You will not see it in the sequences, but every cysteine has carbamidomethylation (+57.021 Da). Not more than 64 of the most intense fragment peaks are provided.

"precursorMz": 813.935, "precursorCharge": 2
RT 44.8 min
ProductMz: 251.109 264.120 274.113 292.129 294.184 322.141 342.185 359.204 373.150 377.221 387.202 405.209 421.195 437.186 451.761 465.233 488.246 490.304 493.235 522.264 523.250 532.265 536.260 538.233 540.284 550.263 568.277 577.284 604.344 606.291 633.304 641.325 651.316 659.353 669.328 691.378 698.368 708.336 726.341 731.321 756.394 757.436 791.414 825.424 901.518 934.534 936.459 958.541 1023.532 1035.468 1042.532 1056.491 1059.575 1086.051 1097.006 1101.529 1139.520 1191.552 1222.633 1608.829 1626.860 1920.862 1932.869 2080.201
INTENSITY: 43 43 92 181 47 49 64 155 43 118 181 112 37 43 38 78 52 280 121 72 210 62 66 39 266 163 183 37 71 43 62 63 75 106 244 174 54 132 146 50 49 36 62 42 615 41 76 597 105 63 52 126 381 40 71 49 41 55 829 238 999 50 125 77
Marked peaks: 294.184 -> y2 +FK, 490.304 -> y4 +PV, 604.344 -> y5 +N, 691.378 -> y6 +S, 901.518 -> y8 +PI, 958.541 -> y9 +G, 1059.575 -> y10 +T, 1222.633 -> y11 +Y, 292.129 -> b3 +FGS, 405.209 -> b4 +I, 568.277 -> b5 +Y, 669.328 -> b6 +T, 726.341 -> b7 +G, 1023.532 -> b10 +PIS, 659.353 -> y12-H2O(2+), 387.202 -> b4-H2O, 550.263 -> b5-H2O, 651.316 -> b6-H2O, 708.336 -> b7-H2O, 377.221 -> a4, 540.284 -> a5, 1626.860 -> p, 322.141 -> YTG internal, 465.233 -> SIYT internal
Sequence: FGSIYTGPISNPVFK
Confidence: 99%
Mods: none | Elemental formula: C78H115N17O21 | Monoisotopic mass: 1625.8453 Da | Share of listed intensity explained: 69% | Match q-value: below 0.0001 | Source protein: TonB-dependent receptor, plug (Fjoh_3092, A5FFB9) | Location: 693-707 | Observed mass: 1625.855 Da | Order taken from the database: F1-S3, P8-I9, P12-V13, F14-K15

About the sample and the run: The analysed material came from Flavobacterium johnsoniae. Protease used: trypsin. The instrument used was timsTOF Pro.